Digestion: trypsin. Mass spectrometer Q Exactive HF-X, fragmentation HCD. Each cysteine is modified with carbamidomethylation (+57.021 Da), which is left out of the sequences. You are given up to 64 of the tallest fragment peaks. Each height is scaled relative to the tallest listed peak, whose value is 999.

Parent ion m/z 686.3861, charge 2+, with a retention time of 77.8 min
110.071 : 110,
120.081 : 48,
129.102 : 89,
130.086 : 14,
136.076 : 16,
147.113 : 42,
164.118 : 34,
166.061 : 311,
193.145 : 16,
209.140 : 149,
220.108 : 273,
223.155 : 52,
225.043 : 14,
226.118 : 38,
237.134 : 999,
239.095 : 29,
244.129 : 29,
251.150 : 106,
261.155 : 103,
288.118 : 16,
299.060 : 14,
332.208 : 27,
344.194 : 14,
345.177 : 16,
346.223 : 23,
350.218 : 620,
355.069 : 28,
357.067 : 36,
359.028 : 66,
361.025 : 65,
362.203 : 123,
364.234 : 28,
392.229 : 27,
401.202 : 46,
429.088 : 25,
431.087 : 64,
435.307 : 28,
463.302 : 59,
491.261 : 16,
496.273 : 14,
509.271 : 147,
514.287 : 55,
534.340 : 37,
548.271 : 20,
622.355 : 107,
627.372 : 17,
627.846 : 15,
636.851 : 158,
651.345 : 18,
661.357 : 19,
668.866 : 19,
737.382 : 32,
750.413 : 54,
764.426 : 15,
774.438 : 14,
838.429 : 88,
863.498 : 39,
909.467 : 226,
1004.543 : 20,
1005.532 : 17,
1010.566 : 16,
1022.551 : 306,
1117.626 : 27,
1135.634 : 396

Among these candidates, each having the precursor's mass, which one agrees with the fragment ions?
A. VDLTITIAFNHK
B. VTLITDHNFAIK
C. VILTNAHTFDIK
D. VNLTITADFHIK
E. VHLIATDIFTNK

The answer is E, VHLIATDIFTNK.

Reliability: firm
Assigned peaks: 237.13 -> b2; 350.22 -> b3; 1135.63 -> y10; 1022.55 -> y9; 909.47 -> y8; 636.85 -> y11^2; 209.14 -> a2; 509.27 -> y4; 362.20 -> y3; 110.07 -> immonium H; 622.36 -> y5; 251.15 -> int(HL); 261.16 -> y2; 129.10 -> y1-18; 838.43 -> y7; 463.30 -> b4; 750.41 -> b7; 223.16 -> int(HL-28); 120.08 -> immonium F; 401.20 -> int(IATD); 147.11 -> y1; 863.50 -> b8; 534.34 -> b5; 737.38 -> y6; 244.13 -> y2-17; 364.23 -> int(HLI); 435.31 -> a4; 332.21 -> b3-18; 1117.63 -> y10-18; 1004.54 -> y9-18; 1005.53 -> y9-17; 345.18 -> y3-17; 1010.57 -> b9; 491.26 -> y4-18; 288.12 -> int(ATD); 627.85 -> y11-18^2; 344.19 -> y3-18; 130.09 -> y1-17